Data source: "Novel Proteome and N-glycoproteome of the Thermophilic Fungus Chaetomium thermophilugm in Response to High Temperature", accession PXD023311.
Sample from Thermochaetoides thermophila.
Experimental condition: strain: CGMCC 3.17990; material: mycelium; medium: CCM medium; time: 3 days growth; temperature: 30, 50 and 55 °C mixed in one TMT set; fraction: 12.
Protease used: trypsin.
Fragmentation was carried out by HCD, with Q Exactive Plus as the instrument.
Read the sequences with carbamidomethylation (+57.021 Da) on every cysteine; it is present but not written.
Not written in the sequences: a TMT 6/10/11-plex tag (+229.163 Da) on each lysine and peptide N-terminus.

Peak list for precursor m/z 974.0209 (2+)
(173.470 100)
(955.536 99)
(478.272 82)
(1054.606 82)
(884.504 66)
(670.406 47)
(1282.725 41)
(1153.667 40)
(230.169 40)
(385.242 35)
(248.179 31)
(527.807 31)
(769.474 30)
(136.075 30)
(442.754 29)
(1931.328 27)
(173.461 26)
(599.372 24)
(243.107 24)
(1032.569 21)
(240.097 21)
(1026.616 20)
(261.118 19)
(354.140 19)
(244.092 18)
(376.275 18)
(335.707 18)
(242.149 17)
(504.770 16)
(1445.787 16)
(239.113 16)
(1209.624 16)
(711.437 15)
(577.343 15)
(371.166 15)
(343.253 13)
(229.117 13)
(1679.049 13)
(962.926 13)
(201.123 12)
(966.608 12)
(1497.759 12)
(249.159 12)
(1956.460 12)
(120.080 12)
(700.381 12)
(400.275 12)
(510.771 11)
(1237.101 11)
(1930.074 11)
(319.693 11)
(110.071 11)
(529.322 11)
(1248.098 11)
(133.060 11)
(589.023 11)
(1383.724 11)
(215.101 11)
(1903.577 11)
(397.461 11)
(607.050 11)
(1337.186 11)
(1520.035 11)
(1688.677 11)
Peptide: GIQAAVDAVVEYLQQN (0.98)
Mods: only the fixed ones; Calculated monoisotopic mass: 1946.0312 Da; Error: -2.0 ppm; Matched intensity: 43%; Taxon: Chaetomium thermophilum; Measured neutral mass: 1946.027 Da; Peptide ends: one end was not made by the enzyme; Order taken from the database: G1-I2, Q3-A4, L13-Q14
Peak annotations:
(173.470 100) ?
(955.536 99) b_8
(478.272 82) ?
(1054.606 82) b_9
(884.504 66) b_7
(670.406 47) b_5
(1282.725 41) b_11
(1153.667 40) b_10
(230.169 40) intact tag
(385.242 35) ?
(248.179 31) ?
(527.807 31) ?
(769.474 30) b_6
(136.075 30) immonium Y
(442.754 29) ?
(1931.328 27) ?
(173.461 26) ?
(599.372 24) b_4
(243.107 24) y_2-H2O
(1032.569 21) ?
(240.097 21) ?
(1026.616 20) a_9
(261.118 19) y_2
(354.140 19) ?
(244.092 18) y_2-NH3
(376.275 18) ?
(335.707 18) ?
(242.149 17) internal-AAV
(504.770 16) ?
(1445.787 16) b_12
(239.113 16) ?
(1209.624 16) ?
(711.437 15) ?
(577.343 15) ?
(371.166 15) y_3-H2O
(343.253 13) ?
(229.117 13) ?
(1679.049 13) ?
(962.926 13) ?
(201.123 12) ?
(966.608 12) ?
(1497.759 12) ?
(249.159 12) ?
(1956.460 12) ?
(120.080 12) ?
(700.381 12) ?
(400.275 12) b_2
(510.771 11) ?
(1237.101 11) ?
(1930.074 11) ?
(319.693 11) ?
(110.071 11) ?
(529.322 11) ?
(1248.098 11) ?
(133.060 11) y_1
(589.023 11) ?
(1383.724 11) ?
(215.101 11) ?
(1903.577 11) ?
(397.461 11) ?
(607.050 11) ?
(1337.186 11) ?
(1520.035 11) ?
(1688.677 11) ?